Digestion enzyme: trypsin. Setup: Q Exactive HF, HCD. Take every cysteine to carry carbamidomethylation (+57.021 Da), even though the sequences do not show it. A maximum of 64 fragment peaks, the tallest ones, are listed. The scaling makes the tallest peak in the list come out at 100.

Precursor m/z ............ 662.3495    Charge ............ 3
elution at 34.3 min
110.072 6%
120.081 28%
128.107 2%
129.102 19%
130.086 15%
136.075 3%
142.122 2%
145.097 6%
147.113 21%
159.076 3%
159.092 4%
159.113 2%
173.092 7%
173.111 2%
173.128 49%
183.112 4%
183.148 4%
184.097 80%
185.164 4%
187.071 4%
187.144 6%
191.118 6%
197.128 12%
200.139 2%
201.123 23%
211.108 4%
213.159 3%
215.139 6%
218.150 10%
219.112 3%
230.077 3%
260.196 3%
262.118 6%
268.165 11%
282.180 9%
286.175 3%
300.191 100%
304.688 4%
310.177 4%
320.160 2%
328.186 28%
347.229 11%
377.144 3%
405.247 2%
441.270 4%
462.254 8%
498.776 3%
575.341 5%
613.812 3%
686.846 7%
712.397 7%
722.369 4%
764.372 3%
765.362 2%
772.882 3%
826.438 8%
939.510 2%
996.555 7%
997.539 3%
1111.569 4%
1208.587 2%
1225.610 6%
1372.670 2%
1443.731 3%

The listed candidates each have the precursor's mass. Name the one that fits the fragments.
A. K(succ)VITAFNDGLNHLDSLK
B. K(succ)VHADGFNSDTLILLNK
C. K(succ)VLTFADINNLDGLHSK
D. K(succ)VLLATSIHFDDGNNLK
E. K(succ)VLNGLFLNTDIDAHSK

K(succ)VITAFNDGLNHLDSLK, listed as A. Match counts for b and y ions: 19 for A, 2 for B, 7 for C, 5 for D and 4 for E.

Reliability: 99%
Peak labels: 110.072 Imm-H, 120.081 Imm-F, 129.102 y1-H2O+, 130.086 y1-NH3+, 145.097 int TA-CO, 147.113 y1+, 173.092 int TA, 185.164 int VI-CO, 187.144 int IT-CO, 191.118 int AF-CO, 197.128 int IT-H2O, 201.123 a1+, 213.159 int VI, 215.139 int IT, 219.112 int AF, 230.077 int ND, 260.196 y2+, 262.118 int FN, 268.165 int ITA-H2O, 286.175 int ITA, 300.191 a2+, 310.177 b2-H2O+, 320.160 int TAF, 328.186 b2+, 347.229 y3+, 377.144 int FND, 441.270 b3+, 462.254 y4+, 498.776 y9++, 575.341 y5+, 686.846 y12++, 712.397 y6+, 722.369 y13++, 764.372 y14-NH3++, 772.882 y14++, 826.438 y7+, 939.510 y8+, 996.555 y9+, 1111.569 y10+, 1208.587 y11-NH3+, 1225.610 y11+, 1372.670 y12+, 1443.731 y13+